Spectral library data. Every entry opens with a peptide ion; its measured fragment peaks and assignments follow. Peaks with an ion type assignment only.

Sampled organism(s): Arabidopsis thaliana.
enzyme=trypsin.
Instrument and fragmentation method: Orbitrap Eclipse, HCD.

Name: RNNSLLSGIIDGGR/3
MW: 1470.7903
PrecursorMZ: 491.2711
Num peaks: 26
175.118 16 y1
201.123 10 internal-SL
227.611 9 b4-H2O^2+
236.616 19 b4^2+
258.142 7 internal-LSG
272.133 9 y3-NH3
289.161 87 y3
315.165 8 internal-NSL
349.702 8 b6^2+
385.195 9 b3
387.158 8 y4-NH3
404.189 46 y4
412.718 8 b8-H2O^2+
472.225 34 b4
517.273 100 y5
557.313 25 a5
585.308 76 b5
670.398 16 a6
687.376 37 y7
698.391 33 b6
774.410 59 y8
814.452 14 a8
842.447 55 b8
887.493 13 y9
927.534 9 a9
955.531 10 b9
Confidence in the match: 0.99